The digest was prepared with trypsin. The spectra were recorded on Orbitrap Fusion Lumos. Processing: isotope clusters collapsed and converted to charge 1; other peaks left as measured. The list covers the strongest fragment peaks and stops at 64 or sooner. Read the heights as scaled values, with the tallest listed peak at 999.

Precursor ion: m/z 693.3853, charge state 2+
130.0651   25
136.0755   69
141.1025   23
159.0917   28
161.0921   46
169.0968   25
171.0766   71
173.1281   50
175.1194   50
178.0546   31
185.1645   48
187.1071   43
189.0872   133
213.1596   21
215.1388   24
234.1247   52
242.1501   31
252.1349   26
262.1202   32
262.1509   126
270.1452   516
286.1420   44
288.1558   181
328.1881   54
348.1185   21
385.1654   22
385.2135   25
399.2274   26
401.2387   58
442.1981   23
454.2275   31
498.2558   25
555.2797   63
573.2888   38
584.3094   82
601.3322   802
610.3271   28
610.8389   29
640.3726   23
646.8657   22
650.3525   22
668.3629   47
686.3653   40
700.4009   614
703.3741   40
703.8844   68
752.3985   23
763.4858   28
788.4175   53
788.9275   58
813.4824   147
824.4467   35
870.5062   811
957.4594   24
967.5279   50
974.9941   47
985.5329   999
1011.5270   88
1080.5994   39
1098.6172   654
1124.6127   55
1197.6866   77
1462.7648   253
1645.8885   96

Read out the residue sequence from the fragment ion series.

The 2+ precursor ion, m/z 693.3853, has neutral mass 1384.756 Da.

Reading the y ions from the C-terminus, with water plus a proton (19.018) as the start:
y1 175.1194: +156.1016 = R
y2 262.1509: +87.0315 = S
y? 601.3322: +339.1813 = an unassigned stretch
y? 700.4009: +99.0687 = V
y? 813.4824: +113.0815 = L/I
y? 870.5062: +57.0238 = G
y? 985.5329: +115.0267 = D
y? 1098.6172: +113.0843 = L/I
y? 1197.6866: +99.0694 = V
MH+ exceeds the last y ion by 188.08, corresponding to possibly G + M, or S + T (order not shown)

b series, read from the N-terminus, beginning at a proton (1.007):
b2 189.0872: +188.0799 = possibly G + M, or S + T (order not shown)
b3 288.1558: +99.0686 = V
b4 401.2387: +113.0829 = L/I
b6 573.2888: +172.0501 = possibly D + G (order not shown)
b? 1124.6127: +551.3239 = an unassigned stretch
Last b -> MH+ - H2O (whole peptide): 243.14 = possibly D + K, or R + S (order not shown)

The steps fix {188.0799}VLDGLV{339.1813}SR, where a mass stands for residues that they leave open. Mass does not tell L from I, so L stands for either.

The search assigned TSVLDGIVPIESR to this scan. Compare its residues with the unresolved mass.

The gap of 188.0799 is TS, calculated 188.080.
The gap of 339.1813 is PIE, calculated 339.179.
Its calculated mass is 1384.756 Da, and the precursor gives 1384.756.

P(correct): 99%
Peaks accounted for:
985.5329,y9
870.5062,y8
601.3322,y5
1098.6172,y10
700.4009,y6
270.1452,b3-H2O
288.1558,b3
813.4824,y7
189.0872,b2
262.1509,y2
584.3094,y5-NH3
1197.6866,y11
171.0766,b2-H2O
555.2797,b6-H2O
401.2387,b4
1124.6127,b11
328.1881,int. VLD
967.5279,y9-H2O
175.1194,y1
185.1645,int. VL-CO
668.3629,b7-H2O
161.0921,a2
286.1420,int. LDG
187.1071,int. SV
1080.5994,y10-H2O
573.2888,b6
399.2274,int. LDGI
498.2558,b5-H2O
169.0968,int. SV-H2O
213.1596,int. VL